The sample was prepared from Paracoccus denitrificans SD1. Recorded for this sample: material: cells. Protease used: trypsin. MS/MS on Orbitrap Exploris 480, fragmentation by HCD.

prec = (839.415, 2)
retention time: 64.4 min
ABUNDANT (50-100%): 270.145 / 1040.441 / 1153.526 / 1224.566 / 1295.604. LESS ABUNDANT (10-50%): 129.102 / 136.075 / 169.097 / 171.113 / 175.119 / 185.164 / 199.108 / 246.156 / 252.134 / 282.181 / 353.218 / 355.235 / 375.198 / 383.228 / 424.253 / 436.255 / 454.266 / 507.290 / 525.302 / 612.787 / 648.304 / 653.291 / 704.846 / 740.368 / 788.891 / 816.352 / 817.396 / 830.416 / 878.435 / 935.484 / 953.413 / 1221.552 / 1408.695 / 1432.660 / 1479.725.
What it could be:
#1 TPALAALSHYYDEAR: 99%
Formula: C75H112N20O24
Monoisotopic mass: 1676.8158 Da
Intensity explained: 92%
Protein: AMP nucleosidase (Pden_2515, A1B508)
Protein positions: 103-117
Neutral mass: 1676.815 Da
Residues the ladder does not order: Y11-D12
Fragment annotation: 175.119 (y1), 246.156 (y2), 375.198 (y3), 653.291 (y5), 816.352 (y6), 953.413 (y7), 1040.441 (y8), 1153.526 (y9), 1224.566 (y10), 612.787 (y10²⁺), 1295.604 (y11), 648.304 (y11²⁺), 1408.695 (y12), 704.846 (y12²⁺), 1479.725 (y13), 740.368 (y13²⁺), 788.891 (y14²⁺), 199.108 (b2), 270.145 (b3), 383.228 (b4), 454.266 (b5), 525.302 (b6), 252.134 (b3-H2O), 436.255 (b5-H2O), 507.290 (b6-H2O), 171.113 (a2), 355.235 (a4), 830.416 (precursor-H2O²⁺), 169.097 (internal PA), 282.181 (internal PAL), 353.218 (internal PALA), 424.253 (internal PALAA), 136.075 (imm. Y)